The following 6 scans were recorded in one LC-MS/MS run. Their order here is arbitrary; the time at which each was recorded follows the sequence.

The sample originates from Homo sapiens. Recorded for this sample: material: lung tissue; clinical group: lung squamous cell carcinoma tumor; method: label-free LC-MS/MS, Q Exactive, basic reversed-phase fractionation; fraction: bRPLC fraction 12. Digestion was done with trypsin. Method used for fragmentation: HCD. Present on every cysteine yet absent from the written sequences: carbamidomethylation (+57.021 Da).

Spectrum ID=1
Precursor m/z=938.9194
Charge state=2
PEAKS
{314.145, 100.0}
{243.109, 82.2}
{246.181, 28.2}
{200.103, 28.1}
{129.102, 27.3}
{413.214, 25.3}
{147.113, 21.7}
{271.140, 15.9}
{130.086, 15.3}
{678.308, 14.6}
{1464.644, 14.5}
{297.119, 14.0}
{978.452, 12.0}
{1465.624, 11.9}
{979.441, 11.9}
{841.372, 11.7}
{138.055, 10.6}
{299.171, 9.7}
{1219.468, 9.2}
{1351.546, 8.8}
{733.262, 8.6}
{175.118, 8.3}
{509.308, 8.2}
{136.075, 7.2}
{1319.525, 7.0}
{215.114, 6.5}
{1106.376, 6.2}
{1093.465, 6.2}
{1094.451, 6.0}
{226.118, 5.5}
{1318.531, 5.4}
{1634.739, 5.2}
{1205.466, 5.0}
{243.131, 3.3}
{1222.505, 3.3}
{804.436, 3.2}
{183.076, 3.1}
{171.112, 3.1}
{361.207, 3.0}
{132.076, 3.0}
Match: [Carbamyl]-AQAVLEEDHYGMEDVK
Match confidence: 99%
Ions assigned:
b3 314.145
b2 243.109
y2 246.181
int QA 200.103
y1-18 129.102
b4 413.214
y1 147.113
y1-17 130.086
y6 678.308
b3-17 297.119
y7 841.372
int QAV 299.171
y11 1351.546
immonium Y 136.075
a2 215.114
y9 1093.465
y14 1634.739
y10-17 1205.466
int LE 243.131
y10 1222.505
int AV 171.112
y3 361.207
Retention time: 37.1 min

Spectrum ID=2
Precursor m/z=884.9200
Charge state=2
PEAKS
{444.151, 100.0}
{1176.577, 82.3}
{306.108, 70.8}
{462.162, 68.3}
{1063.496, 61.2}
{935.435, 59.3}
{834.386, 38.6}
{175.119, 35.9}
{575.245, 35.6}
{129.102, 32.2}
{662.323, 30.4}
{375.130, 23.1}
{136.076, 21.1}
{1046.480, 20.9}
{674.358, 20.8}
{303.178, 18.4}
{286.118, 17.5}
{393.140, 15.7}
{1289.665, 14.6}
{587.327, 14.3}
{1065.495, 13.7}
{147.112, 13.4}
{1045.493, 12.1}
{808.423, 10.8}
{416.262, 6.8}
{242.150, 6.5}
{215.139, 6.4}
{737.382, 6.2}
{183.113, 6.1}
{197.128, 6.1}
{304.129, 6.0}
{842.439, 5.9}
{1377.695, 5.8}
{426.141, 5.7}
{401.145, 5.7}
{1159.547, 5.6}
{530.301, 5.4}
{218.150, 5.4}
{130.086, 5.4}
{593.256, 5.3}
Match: [Carbamyl]-DFSSIIQTCSGNIQR
Match confidence: 99%
Ions assigned:
y10 1176.577
b2 306.108
b4-18 462.162
y9 1063.496
y1 175.119
b5-18 575.245
b3-18 375.130
y6 674.358
y2 303.178
b3 393.140
y11 1289.665
y5 587.327
y9-18 1045.493
y3 416.262
int IQ 242.150
y10-17 1159.547
y4 530.301
b5 593.256
Retention time: 51.2 min

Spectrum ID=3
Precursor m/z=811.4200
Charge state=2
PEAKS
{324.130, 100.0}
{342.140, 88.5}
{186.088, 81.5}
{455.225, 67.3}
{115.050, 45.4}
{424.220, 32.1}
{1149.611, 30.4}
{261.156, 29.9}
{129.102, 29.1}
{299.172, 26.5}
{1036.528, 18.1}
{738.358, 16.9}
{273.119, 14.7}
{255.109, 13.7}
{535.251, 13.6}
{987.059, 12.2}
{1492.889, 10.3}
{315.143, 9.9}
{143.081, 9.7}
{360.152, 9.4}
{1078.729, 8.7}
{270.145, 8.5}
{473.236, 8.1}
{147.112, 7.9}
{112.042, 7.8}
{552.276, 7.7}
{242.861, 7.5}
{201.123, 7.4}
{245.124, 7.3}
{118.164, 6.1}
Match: [Carbamyl]-AASSLLANLWQYNK
Match confidence: 99%
Ions assigned:
b4-18 342.140
b2 186.088
b5-18 455.225
b1 115.050
y3 424.220
y9 1149.611
y2 261.156
y1-18 129.102
int LAN 299.172
y8 1036.528
y5 738.358
b3 273.119
b3-18 255.109
y4-17 535.251
int WQ 315.143
b4 360.152
b5 473.236
y1 147.112
y4 552.276
int SL 201.123
a3 245.124
Retention time: 75.4 min

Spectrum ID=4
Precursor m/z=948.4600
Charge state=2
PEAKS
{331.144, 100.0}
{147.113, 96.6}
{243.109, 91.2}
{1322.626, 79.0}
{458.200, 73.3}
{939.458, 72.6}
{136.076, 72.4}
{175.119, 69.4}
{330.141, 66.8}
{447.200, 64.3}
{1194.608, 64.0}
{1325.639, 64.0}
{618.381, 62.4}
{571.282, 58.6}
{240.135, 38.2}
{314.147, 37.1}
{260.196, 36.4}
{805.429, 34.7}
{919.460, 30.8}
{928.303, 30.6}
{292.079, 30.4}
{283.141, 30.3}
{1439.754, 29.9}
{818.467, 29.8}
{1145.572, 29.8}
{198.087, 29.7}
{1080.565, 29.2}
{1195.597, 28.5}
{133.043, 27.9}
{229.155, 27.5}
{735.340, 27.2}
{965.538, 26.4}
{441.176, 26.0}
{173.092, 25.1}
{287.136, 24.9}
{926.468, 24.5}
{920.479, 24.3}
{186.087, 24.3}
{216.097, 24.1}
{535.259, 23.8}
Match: [Carbamyl]-TANQLMNDFAEKETLK
Match confidence: 99%
Ions assigned:
y1 147.113
int NQ 243.109
b4 458.200
precursor-18^2 939.458
b3 330.141
y10 1194.608
y11 1325.639
y5 618.381
b5 571.282
int ANQ 314.147
y2 260.196
y7 818.467
b2-18 198.087
y9 1080.565
y8 965.538
b4-17 441.176
int AN 186.087
b2 216.097
Retention time: 47.0 min

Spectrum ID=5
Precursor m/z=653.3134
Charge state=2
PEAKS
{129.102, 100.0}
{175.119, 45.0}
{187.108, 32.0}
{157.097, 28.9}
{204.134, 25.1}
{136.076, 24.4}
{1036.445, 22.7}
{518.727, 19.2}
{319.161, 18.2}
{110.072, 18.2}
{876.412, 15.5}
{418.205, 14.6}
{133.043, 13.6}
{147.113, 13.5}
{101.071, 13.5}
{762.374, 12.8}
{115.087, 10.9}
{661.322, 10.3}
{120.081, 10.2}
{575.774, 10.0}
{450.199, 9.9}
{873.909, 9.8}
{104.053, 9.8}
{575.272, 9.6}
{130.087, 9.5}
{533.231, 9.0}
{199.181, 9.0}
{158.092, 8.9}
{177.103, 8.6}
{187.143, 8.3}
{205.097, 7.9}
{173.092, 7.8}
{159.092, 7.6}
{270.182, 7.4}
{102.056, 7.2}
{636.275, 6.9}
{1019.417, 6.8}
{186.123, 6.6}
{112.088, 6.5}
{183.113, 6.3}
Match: [Carbamyl]-IICNTKDNER
Match confidence: 99%
Ions assigned:
a1 129.102
y1 175.119
b1 157.097
y8 1036.445
y8^2 518.727
y7 876.412
y3 418.205
immonium C(cam) 133.043
y6 762.374
y5 661.322
y9^2 iso1 575.774
y9^2 575.272
y4 533.231
y1-17 158.092
b2 270.182
immonium E 102.056
y8-17 1019.417
immonium R-17 112.088
Retention time: 20.0 min

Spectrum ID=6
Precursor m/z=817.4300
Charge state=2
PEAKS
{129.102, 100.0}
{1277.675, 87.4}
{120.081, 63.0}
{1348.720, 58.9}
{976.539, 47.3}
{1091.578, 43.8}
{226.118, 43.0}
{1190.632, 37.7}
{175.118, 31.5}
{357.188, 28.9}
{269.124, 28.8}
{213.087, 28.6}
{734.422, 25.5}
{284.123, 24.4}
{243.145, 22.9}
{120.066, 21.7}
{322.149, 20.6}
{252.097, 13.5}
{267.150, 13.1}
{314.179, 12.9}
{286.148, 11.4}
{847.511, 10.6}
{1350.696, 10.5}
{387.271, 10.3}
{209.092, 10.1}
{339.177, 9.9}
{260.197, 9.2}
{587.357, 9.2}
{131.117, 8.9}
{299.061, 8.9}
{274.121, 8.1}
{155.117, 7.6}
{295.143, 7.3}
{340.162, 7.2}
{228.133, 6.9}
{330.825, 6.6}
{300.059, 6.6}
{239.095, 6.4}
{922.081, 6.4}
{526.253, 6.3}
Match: [Carbamyl]-NKASVDELFAEIVR
Match confidence: 99%
Ions assigned:
y11 1277.675
immonium F 120.081
y12 1348.720
y8 976.539
y9 1091.578
y10 1190.632
y1 175.118
b3 357.188
b2-17 269.124
y6 734.422
b2 286.148
y7 847.511
y3 387.271
b3-18 339.177
y5 587.357
b3-17 340.162
b5-17 526.253
Retention time: 59.7 min